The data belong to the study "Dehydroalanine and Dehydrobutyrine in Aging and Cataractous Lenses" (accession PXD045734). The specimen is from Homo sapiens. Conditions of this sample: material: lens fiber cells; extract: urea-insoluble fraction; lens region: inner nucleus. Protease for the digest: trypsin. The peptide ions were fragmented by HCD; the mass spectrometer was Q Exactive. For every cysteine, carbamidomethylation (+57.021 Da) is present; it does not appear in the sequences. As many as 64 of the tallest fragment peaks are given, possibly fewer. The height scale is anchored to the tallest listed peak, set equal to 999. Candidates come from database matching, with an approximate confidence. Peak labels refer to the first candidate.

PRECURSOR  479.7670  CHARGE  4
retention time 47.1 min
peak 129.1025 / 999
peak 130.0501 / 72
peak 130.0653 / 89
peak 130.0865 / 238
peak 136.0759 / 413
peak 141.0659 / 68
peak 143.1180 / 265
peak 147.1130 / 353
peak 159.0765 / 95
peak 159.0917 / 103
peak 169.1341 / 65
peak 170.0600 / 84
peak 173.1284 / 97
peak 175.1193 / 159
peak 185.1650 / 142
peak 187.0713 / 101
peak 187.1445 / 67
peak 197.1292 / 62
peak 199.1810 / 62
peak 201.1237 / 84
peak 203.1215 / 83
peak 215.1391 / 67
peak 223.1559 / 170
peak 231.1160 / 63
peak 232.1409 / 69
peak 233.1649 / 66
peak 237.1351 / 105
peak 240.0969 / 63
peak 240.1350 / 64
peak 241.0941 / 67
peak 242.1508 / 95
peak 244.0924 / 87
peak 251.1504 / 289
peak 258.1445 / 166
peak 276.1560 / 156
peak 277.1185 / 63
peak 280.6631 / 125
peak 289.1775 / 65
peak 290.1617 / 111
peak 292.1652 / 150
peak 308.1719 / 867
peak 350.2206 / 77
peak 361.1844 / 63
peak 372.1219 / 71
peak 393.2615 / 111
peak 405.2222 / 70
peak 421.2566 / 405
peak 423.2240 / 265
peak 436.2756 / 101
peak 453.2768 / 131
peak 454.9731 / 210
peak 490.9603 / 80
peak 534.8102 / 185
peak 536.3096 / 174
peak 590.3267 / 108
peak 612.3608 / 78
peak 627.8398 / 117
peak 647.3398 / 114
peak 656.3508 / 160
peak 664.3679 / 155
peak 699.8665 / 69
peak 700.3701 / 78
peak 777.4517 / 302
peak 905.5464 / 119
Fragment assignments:
ion	m/z
y(1)-H2O	129.1025
y(1)-NH3	130.0865
imm Y	136.0759
a(2)	143.1180
y(1)	147.1130
int. GQ(deam)-CO	159.0765
int. GQ(deam)	187.0713
int. HL-CO	223.1559
int. VH	237.1351
int. IQ	242.1508
int. GGQ(deam)	244.0924
int. HL	251.1504
y(2)-H2O	258.1445
y(2)	276.1560
int. FE	277.1185
b(3)-H2O	290.1617
int. YK	292.1652
b(3)	308.1719
int. VHL	350.2206
a(4)	393.2615
b(4)	421.2566
y(3)	423.2240
y(7)²⁺	453.2768
y(8)²⁺	534.8102
y(4)	536.3096
y(9)-H2O²⁺	590.3267
y(10)²⁺	627.8398
y(5)-NH3	647.3398
y(11)²⁺	656.3508
y(5)	664.3679
y(12)²⁺	699.8665
y(12)²⁺ M+1	700.3701
y(6)	777.4517
y(7)	905.5464
Call: AVHLPSGGQ(deam)YKIQIFEK, 0.95
Molecular formula: C89H138N22O25
Monoisotopic mass: 1915.0203 Da
Cleavages seen: 13 of 16
Protein match: Gamma-crystallin S (CRYGS, P22914)
Observed mass: 1915.039 Da
Order not shown by the fragments: A1-H3, G8-Q9